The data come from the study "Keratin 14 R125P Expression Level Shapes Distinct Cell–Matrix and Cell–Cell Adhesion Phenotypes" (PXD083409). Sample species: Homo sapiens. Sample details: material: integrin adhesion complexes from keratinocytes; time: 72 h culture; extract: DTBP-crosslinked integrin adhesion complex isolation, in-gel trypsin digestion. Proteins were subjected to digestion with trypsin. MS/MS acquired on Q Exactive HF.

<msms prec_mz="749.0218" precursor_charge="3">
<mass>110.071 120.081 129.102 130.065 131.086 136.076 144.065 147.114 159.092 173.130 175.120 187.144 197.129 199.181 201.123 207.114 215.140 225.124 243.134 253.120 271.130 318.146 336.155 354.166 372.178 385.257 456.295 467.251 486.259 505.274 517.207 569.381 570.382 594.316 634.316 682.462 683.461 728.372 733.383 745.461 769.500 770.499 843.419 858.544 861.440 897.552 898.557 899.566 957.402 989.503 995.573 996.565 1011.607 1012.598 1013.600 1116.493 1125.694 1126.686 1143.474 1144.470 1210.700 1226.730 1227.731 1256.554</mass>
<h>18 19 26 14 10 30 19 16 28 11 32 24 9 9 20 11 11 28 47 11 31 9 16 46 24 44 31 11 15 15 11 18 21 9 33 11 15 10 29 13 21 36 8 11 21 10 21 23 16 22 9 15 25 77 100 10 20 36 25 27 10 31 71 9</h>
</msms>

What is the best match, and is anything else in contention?
* DTYHPLDDWIQQVETTQR (0.99)

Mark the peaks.
110.071 is immonium H | 136.076 is immonium Y | 159.092 is immonium W | 175.120 is y1 | 505.274 is y4 | 517.207 is b4 | 634.316 is y5 | 733.383 is y6 | 843.419 is y7-H2O | 861.440 is y7 | 957.402 is b8 | 989.503 is y8 | 1143.474 is b9 | 1144.470 is b9 13C | 1256.554 is b10

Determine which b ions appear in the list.
b4, b8, b9 and b10.

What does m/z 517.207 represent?
That peak, m/z 517.207, is b4: the first 4 residues (DTYH), charge 1+.